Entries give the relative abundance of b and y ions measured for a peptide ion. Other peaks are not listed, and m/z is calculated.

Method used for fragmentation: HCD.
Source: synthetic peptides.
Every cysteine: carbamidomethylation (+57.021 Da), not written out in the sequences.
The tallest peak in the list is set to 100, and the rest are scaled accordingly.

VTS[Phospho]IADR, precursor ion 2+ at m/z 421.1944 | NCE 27
175.119 / 64 [y1]; 201.123 / 68 [b2]; 290.146 / 11 [y2]; 361.183 / 100 [y3]; 368.122 / 5 [b3]
371.660 / 40 [y6^2+]; 474.267 / 54 [y4]; 641.265 / 71 [y5]; 742.313 / 26 [y6]

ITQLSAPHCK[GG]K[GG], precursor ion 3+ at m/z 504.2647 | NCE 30
215.139 / 67 [b2]; 261.156 / 63 [y1]; 343.198 / 29 [b3]; 449.222 / 80 [y5^2+]; 484.740 / 32 [y6^2+]
528.256 / 88 [y7^2+]; 584.798 / 100 [y8^2+]; 648.828 / 32 [y9^2+]; 663.324 / 29 [y3]; 699.351 / 99 [y10^2+]
800.383 / 34 [y4]; 897.436 / 100 [y5]; 968.473 / 23 [y6]; 1055.505 / 72 [y7]; 1168.589 / 26 [y8]

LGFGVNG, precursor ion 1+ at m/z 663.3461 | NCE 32
171.113 / 13 [b2]; 190.082 / 88 [y2]; 289.151 / 20 [y3]; 318.181 / 25 [b3]; 346.172 / 16 [y4]
375.203 / 100 [b4]; 474.271 / 38 [b5]; 493.241 / 15 [y5]; 588.314 / 11 [b6]

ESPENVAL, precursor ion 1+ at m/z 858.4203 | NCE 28
203.139 / 2 [y2]; 217.082 / 2 [b2]; 314.135 / 10 [b3]; 416.250 / 5 [y4]; 443.177 / 7 [b4]
557.220 / 30 [b5]; 642.346 / 88 [y6]; 656.289 / 100 [b6]; 727.326 / 35 [b7]; 729.378 / 1 [y7]

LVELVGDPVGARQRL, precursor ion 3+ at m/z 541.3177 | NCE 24
213.160 / 52 [b2]; 342.202 / 28 [b3]; 448.775 / 50 [y8^2+]; 455.286 / 14 [b4]; 506.288 / 5 [y9^2+]
534.799 / 72 [y10^2+]; 554.355 / 4 [b5]; 584.333 / 48 [y11^2+]; 640.875 / 33 [y12^2+]; 705.397 / 100 [y13^2+]
754.931 / 6 [y14^2+]

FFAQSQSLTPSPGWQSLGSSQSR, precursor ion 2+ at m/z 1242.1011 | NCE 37
175.119 / 9 [y1]; 262.151 / 9 [y2]; 295.144 / 41 [b2]; 366.181 / 17 [b3]; 390.210 / 4 [y3]
477.242 / 11 [y4]; 494.240 / 6 [b4]; 564.274 / 10 [y5]; 581.272 / 7 [b5]; 621.295 / 25 [y6]
645.315 / 3 [y12^2+]; 709.330 / 3 [b6]; 734.379 / 11 [y7]; 796.362 / 2 [b7]; 821.411 / 26 [y8]
949.470 / 15 [y9]; 1010.494 / 2 [b9]; 1135.549 / 8 [y10]; 1192.571 / 4 [y11]; 1289.623 / 46 [y12]
1291.632 / 5 [b12]; 1376.655 / 7 [y13]; 1473.708 / 100 [y14]; 1574.756 / 26 [y15]; 1687.840 / 9 [y16]
1774.872 / 11 [y17]; 1989.962 / 2 [y19]

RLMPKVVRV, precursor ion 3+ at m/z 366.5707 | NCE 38
270.192 / 64 [b2]; 274.187 / 33 [y2]; 349.240 / 1 [y6^2+]; 363.228 / 1 [b6^2+]; 373.256 / 100 [y3]
401.233 / 58 [b3]; 472.324 / 49 [y4]; 498.286 / 3 [b4]; 600.419 / 16 [y5]; 626.381 / 8 [b5]
697.472 / 9 [y6]

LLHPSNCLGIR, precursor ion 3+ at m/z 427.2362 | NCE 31
175.119 / 18 [y1]; 227.175 / 1 [b2]; 288.203 / 5 [y2]; 309.673 / 2 [y5^2+]; 331.685 / 8 [b6^2+]
345.224 / 100 [y3]; 364.234 / 25 [b3]; 411.700 / 2 [b7^2+]; 458.309 / 28 [y4]; 458.737 / 2 [y8^2+]
548.319 / 4 [b5]; 618.339 / 8 [y5]; 662.362 / 12 [b6]; 732.382 / 4 [y6]; 819.414 / 2 [y7]
822.393 / 10 [b7]; 916.467 / 6 [y8]

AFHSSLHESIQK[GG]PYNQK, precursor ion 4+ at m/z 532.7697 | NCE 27
147.113 / 7 [y1]; 275.171 / 2 [y2]; 325.169 / 28 [y5^2+]; 356.172 / 7 [b3]; 389.214 / 10 [y3]
390.693 / 4 [b7^2+]; 446.238 / 5 [y6^2+]; 450.233 / 2 [y10^3+]; 455.214 / 8 [b8^2+]; 493.916 / 22 [b12^3+]
498.730 / 10 [b9^2+]; 526.267 / 8 [b13^3+]; 552.278 / 12 [y4]; 555.272 / 8 [b10^2+]; 618.636 / 2 [b15^3+]
619.302 / 37 [b11^2+]; 637.322 / 18 [y15^3+]; 643.320 / 3 [b6]; 649.330 / 100 [y5]; 674.846 / 4 [y10^2+]
740.371 / 9 [b12^2+]; 780.379 / 3 [b7]; 891.468 / 6 [y6]; 996.453 / 3 [b9]; 1109.537 / 4 [b10]
1237.596 / 2 [b11]

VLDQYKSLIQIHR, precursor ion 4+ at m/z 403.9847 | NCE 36
156.593 / 7 [y2^2+]; 175.119 / 76 [y1]; 213.135 / 2 [y3^2+]; 213.160 / 8 [b2]; 312.178 / 53 [y2]
333.706 / 3 [y5^2+]; 425.262 / 70 [y3]; 433.764 / 1 [y7^2+]; 497.811 / 8 [y8^2+]; 553.320 / 100 [y4]
579.343 / 3 [y9^2+]; 666.405 / 41 [y5]; 700.886 / 3 [y11^2+]; 779.489 / 24 [y6]; 834.436 / 2 [b7]
866.521 / 73 [y7]; 994.616 / 19 [y8]; 1157.679 / 6 [y9]

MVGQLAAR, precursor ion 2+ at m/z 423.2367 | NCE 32
175.119 / 26 [y1]; 231.116 / 7 [b2]; 246.156 / 2 [y2]; 317.193 / 10 [y3]; 430.277 / 21 [y4]
558.336 / 5 [y5]; 615.357 / 100 [y6]; 714.426 / 21 [y7]

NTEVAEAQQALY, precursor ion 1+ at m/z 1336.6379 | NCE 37
216.098 / 100 [b2]; 295.165 / 3 [y2]; 345.140 / 57 [b3]; 444.209 / 33 [b4]; 515.246 / 14 [b5]
644.289 / 11 [b6]; 715.326 / 6 [b7]